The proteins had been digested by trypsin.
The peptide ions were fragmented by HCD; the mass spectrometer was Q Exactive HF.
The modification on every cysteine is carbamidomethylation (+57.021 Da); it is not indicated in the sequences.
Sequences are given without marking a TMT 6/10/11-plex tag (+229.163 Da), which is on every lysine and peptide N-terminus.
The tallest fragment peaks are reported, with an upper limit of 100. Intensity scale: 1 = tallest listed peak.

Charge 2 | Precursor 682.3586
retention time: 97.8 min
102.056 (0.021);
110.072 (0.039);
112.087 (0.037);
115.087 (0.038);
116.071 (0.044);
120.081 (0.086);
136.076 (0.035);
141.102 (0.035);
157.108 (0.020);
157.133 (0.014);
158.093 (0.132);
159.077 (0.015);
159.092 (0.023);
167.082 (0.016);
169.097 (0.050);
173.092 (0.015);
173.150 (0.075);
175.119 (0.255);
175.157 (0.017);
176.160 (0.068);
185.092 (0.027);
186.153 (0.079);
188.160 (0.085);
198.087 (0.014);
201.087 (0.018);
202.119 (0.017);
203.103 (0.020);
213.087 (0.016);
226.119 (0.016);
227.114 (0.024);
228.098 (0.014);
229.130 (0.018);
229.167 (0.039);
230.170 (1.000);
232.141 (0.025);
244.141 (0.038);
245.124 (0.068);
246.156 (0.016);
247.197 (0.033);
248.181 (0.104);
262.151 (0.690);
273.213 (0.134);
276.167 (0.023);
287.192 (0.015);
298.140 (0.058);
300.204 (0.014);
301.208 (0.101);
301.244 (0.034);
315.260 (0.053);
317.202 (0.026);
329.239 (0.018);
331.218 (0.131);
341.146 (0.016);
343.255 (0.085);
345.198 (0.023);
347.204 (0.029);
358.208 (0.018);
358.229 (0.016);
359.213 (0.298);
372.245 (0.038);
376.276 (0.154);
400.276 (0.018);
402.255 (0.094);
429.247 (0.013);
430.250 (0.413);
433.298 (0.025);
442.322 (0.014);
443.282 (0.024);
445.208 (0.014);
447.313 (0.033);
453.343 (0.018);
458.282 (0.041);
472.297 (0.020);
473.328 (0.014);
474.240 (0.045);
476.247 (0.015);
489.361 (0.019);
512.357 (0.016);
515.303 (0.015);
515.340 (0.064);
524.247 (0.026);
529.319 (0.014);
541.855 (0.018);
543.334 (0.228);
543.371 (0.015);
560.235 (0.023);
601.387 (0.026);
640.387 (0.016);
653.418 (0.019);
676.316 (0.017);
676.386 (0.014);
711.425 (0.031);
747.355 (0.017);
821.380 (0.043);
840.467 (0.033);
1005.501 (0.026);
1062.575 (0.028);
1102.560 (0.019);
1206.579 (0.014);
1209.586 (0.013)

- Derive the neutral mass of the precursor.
  By the relation M = (m/z − 1.00728) × 2, M is 1362.703 Da.

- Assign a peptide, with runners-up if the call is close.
  EALPAEFDSR 99%

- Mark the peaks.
  y1 at 175.119; y2 at 262.151; y4 at 524.247; y7 at 821.380; y9 at 1005.501; b1 at 359.213; b2 at 430.250; b3 at 543.334; b4 at 640.387; b5 at 711.425; b6 at 840.467; b8 at 1102.560; y1-H2O at 157.108; y1-NH3 at 158.093; y2-H2O at 244.141; y2-NH3 at 245.124; a1 at 331.218; a2 at 402.255; a3 at 515.340; internal PA-CO at 141.102; internal PA at 169.097; internal AE-CO at 173.092; internal AE at 201.087; internal PAE at 298.140; internal PAEF at 445.208; internal PAEFD at 560.235; immonium E at 102.056; immonium R-NH3 at 112.087; immonium F at 120.081; intact tag at 230.170

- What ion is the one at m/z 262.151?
  The peak at m/z 262.151 is y2: the last 2 residues (SR), charge 1+.

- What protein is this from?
  AAA+ ATPase domain-containing protein (EMIHUDRAFT_428621, R1D674), residues 163 to 172.